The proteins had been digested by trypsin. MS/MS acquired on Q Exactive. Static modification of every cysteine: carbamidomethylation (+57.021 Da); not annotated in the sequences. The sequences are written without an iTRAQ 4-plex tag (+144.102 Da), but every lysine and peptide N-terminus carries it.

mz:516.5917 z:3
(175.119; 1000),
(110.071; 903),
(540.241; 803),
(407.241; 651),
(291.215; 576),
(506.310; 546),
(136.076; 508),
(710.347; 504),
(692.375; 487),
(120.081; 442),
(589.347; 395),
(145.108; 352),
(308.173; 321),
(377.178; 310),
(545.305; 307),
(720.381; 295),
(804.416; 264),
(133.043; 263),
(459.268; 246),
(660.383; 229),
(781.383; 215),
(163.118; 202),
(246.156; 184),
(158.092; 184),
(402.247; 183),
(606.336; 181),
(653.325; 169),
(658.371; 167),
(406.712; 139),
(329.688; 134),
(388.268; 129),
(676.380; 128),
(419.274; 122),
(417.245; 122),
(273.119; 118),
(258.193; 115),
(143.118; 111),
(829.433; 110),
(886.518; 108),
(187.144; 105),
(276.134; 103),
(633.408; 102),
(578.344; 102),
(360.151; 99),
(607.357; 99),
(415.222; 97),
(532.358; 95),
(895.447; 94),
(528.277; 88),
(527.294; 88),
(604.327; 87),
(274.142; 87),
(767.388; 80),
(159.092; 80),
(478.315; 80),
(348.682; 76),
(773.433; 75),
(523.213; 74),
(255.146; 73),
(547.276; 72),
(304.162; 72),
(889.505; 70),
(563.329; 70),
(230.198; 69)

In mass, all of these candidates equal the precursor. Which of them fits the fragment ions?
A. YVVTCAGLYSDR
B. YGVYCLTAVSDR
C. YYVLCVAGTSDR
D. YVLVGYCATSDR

Answer: A, YVVTCAGLYSDR.

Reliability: 99%
Assignments:
C(cam) immonium: 133.043
Y immonium: 136.076
intact tag: 145.108
y1-NH3: 158.092
y1: 175.119
y2-NH3: 273.119
b1: 308.173
y3-NH3: 360.151
y3: 377.178
b2: 407.241
a3: 478.315
b3: 506.310
y4-NH3: 523.213
y4: 540.241
b4-H2O: 589.347
b4: 607.357
y5: 653.325
y6: 710.347
b5: 767.388
y7: 781.383
b7: 895.447